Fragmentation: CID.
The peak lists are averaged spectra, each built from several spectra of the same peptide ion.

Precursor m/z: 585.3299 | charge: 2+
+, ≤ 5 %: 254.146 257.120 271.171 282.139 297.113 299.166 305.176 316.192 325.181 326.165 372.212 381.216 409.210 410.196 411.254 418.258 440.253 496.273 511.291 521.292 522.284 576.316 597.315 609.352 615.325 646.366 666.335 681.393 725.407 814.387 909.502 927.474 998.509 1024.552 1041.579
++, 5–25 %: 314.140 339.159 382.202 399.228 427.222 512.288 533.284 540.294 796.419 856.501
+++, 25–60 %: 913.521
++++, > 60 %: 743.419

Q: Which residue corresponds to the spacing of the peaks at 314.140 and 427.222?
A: A residue mass of 113.084, that of leucine or isoleucine (L/I), matches the observed gap of 113.082.

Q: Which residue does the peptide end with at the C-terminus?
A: Lysine, symbol K.

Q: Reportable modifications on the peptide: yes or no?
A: No reportable modification.

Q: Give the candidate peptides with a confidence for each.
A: GAQGLPIDLTGK (very high)

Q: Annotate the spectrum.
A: 257.120 -> b3; 297.113 -> b4-NH3; 299.166 -> internal QGL; 305.176 -> y3; 314.140 -> b4; 326.165 -> internal PID; 372.212 -> y7^2; 399.228 -> a5; 409.210 -> b5-H2O; 410.196 -> b5-NH3; 418.258 -> y4; 427.222 -> b5; 512.288 -> y10-H2O^2; 521.292 -> y10^2; 533.284 -> y5; 540.294 -> internal PIDLT; 576.316 -> prec-H2O^2; 597.315 -> internal PIDLTG; 646.366 -> y6; 725.407 -> y7-H2O; 743.419 -> y7; 856.501 -> y8; 913.521 -> y9; 1024.552 -> y10-NH3; 1041.579 -> y10

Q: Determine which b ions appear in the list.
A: b3, b4 and b5.

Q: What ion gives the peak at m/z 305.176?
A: m/z 305.176, ion y3, the last 3 residues (TGK), charge 1+.

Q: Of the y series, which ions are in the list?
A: y3, y4, y5, y6, y7, y8, y9 and y10.